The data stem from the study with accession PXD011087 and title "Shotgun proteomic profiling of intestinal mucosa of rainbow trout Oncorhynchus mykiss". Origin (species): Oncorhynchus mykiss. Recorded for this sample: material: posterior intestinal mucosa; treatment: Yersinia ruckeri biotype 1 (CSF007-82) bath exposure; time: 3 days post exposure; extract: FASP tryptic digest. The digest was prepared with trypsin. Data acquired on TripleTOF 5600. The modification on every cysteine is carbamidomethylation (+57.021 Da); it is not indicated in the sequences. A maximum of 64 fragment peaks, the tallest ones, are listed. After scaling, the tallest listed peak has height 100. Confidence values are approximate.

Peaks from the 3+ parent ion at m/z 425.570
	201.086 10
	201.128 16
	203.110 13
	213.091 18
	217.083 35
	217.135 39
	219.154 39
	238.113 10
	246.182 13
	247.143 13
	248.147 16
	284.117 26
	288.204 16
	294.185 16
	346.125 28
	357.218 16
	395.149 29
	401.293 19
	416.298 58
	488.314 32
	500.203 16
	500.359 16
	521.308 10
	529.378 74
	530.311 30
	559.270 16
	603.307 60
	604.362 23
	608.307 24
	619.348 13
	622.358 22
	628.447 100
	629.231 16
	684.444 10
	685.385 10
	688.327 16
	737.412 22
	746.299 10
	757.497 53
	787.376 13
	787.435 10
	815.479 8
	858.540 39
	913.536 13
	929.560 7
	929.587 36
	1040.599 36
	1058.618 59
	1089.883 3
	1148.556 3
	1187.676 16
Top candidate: SEEATEVLLRK
P(correct): 99%
Monoisotopic mass: 1273.6878 Da
Explained intensity: 47%
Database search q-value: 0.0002
Measured neutral mass: 1273.688 Da
Identified fragments: 201.086 = internal EA | 217.083 = b2 | 346.125 = b3 | 416.298 = y3 | 500.203 = b5-H2O | 521.308 = y9-NH3²⁺ | 529.378 = y4 | 628.447 = y5 | 629.231 = b6-H2O | 757.497 = y6 | 858.540 = y7 | 929.587 = y8 | 1040.599 = y9-H2O | 1058.618 = y9 | 1187.676 = y10